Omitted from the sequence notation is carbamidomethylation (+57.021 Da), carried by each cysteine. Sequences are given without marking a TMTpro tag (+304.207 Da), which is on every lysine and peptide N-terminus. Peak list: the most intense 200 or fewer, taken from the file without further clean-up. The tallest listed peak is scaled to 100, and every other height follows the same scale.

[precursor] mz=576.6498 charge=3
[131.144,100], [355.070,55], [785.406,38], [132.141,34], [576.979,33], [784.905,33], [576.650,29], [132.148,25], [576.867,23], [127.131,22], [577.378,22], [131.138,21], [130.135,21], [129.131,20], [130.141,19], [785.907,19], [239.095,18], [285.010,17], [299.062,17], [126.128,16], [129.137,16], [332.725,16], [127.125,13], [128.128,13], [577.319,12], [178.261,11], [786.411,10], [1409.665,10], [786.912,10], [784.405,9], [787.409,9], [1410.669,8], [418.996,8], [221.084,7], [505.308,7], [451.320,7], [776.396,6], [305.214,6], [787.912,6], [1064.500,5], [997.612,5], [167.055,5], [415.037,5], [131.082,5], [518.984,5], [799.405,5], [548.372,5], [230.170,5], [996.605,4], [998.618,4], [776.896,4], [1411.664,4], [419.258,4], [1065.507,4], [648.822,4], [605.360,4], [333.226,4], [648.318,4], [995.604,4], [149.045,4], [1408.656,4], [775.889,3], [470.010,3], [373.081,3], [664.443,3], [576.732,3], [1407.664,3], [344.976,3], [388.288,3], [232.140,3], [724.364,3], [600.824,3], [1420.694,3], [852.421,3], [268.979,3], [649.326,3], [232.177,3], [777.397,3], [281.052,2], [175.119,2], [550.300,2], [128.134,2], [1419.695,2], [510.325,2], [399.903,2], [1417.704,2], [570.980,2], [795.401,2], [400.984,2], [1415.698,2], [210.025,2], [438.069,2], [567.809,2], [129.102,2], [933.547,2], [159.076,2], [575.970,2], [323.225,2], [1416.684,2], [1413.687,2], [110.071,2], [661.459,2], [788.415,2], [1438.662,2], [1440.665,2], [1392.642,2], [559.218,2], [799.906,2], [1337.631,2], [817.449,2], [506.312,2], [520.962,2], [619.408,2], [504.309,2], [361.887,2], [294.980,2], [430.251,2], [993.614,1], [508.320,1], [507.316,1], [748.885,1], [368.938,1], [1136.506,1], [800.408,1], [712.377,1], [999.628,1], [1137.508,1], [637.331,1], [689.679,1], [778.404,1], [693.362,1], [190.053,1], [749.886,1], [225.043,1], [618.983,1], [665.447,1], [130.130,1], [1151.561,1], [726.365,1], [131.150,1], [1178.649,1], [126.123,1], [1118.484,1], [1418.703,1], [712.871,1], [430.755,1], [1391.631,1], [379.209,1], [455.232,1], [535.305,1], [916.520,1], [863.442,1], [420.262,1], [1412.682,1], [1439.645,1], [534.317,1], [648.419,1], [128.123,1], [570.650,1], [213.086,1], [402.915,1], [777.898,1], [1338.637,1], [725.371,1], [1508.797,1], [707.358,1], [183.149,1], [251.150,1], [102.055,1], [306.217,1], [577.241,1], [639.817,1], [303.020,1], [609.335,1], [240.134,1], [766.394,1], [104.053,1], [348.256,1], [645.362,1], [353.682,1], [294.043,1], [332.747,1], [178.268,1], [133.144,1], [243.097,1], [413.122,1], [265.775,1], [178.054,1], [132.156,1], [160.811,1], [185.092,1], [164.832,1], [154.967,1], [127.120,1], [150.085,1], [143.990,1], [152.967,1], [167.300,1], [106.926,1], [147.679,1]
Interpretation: NMSSAGPDGRK [probable]
Chemical formula: C59[13C]14H124N18[15N]4O23S
Monoisotopic mass: 1726.9281 Da
Share of listed intensity explained: 44%
Bond coverage: 8 of 10
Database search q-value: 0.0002
From protein: Plakophilin-2 (Pkp2, Q9CQ73)
Protein positions: 478-488
Residues whose order the peaks leave open: P7-D8, G9-R10
Labelled peaks:
tag reporter: 131.14
tag reporter: 132.14
parent³⁺ 13C: 576.98
parent³⁺: 576.65
tag reporter: 132.15
tag reporter: 127.13
tag reporter: 131.14
tag reporter: 130.14
tag reporter: 129.13
tag reporter: 130.14
tag reporter: 126.13
tag reporter: 129.14
y3²⁺: 332.73
tag reporter: 127.13
tag reporter: 128.13
y1: 451.32
tag ion: 305.21
b8: 1064.50
b1: 419.26
b8 13C: 1065.51
y3²⁺ 13C: 333.23
y3: 664.44
b4: 724.36
b6: 852.42
b2: 550.30
tag reporter: 128.13
parent-NH3³⁺: 570.98
b5: 795.40
y6: 933.55
y5-NH3²⁺: 430.25
b3: 637.33
y3 13C: 665.45
tag reporter: 130.13
tag reporter: 131.15
y9: 1178.65
tag reporter: 126.12
y5-NH3²⁺ 13C: 430.76
y6-NH3: 916.52
b1 13C: 420.26
tag reporter: 128.12
parent-H2O³⁺: 570.65
b4 13C: 725.37
tag ion 13C: 306.22
a3: 609.34
imm(M): 104.05
tag reporter: 133.14
tag reporter: 127.12

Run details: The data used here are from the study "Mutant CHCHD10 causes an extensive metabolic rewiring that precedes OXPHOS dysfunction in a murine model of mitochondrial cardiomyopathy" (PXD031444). Sample from Mus musculus. Conditions of this sample: material: heart. The proteins underwent trypsin digestion. Acquisition: HCD on Orbitrap Fusion Lumos.